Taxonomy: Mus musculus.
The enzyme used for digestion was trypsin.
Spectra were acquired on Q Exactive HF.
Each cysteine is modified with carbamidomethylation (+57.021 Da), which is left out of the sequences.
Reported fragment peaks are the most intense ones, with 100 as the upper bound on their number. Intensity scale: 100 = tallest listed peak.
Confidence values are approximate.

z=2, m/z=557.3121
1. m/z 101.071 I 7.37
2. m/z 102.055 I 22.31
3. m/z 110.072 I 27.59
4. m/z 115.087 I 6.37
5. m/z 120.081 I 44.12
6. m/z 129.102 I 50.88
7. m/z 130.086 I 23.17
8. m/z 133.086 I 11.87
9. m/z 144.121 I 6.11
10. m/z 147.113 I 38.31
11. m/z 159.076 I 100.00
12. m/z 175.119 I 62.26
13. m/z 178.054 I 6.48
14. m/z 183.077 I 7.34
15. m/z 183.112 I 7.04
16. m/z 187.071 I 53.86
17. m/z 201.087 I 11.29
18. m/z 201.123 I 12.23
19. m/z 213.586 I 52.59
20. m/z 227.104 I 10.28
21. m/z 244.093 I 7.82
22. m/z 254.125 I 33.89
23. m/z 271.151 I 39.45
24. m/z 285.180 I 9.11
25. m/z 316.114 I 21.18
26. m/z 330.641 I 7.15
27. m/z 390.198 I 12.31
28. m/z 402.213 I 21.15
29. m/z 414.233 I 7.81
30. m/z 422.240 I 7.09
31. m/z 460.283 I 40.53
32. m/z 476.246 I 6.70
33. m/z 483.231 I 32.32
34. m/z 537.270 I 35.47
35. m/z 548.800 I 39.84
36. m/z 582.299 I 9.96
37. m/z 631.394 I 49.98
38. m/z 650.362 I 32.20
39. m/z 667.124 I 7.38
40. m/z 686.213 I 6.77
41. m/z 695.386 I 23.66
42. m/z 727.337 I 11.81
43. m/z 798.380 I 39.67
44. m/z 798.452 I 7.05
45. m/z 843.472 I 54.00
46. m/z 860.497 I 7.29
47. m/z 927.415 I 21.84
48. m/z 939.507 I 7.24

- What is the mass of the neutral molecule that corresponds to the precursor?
  1112.610 Da, found by subtracting 1.00728 from the m/z and multiplying the difference by 2.

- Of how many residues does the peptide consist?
  Number of residues: 9.

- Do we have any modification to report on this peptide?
  Negative.

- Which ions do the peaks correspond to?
  175.119 y1, 631.394 y5, 843.472 y7, 422.240 y7++, 271.151 b2, 483.231 b4, 582.299 b5, 695.386 b6, 939.507 b8, 402.213 y3-NH3, 254.125 b2-NH3, 548.800 precursor-NH3++, 120.081 immonium F

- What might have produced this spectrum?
  1. NRPDVLPFR - 0.99

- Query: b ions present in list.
  b2, b4, b5, b6 and b8.

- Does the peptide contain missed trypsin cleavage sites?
  None were missed.

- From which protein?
  Cingulin-like protein 1 (Cgnl1, Q6AW69), residues 272 to 280.

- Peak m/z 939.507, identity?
  Ion b8 is the peak at m/z 939.507: the first 8 residues (NRPDVLPF), charge 1+.